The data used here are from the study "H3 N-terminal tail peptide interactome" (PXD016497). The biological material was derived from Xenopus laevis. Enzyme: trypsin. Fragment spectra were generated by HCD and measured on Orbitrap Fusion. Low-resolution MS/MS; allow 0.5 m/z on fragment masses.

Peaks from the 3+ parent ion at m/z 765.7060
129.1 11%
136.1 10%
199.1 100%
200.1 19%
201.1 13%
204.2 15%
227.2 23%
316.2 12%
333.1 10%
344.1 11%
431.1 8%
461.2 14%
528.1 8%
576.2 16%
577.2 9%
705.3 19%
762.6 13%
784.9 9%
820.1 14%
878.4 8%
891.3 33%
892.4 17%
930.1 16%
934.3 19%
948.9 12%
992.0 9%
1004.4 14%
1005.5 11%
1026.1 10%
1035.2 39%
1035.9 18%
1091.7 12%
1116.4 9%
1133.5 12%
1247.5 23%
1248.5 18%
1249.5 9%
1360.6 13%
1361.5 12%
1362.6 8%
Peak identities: y2 +GK 204.2 | y3 +E 333.1 | y4 +K 461.2 | y5 +D 576.2 | y6 +E 705.3 | y7 +W 891.3 | y8 +L 1004.4 | y9 +E 1133.5 | y10 +N 1247.5 | y11 +L 1360.6 | y12++ +Y 762.6 | y13++ +D 820.1 | y15++ +LD 934.3 | y17++ +SD 1035.2 | y18++ +L 1091.7 | b2 +LL 227.2 | y1-H2O 129.1 | y9-NH3 1116.4 | y17-H2O++ 1026.1 | a2 199.1 | immonium Y 136.1 | y7 iso1 892.4 | y8 iso1 1005.5 | y10 iso1 1248.5 | y11 iso1 1361.5
Peptide call: LLSDLDDYLNELWEDKEGK - 0.99
Matched intensity: 74%; Backbone bonds with an ion: 15 of 18; Order taken from the database: S3-D4, L5-D6, G18-K19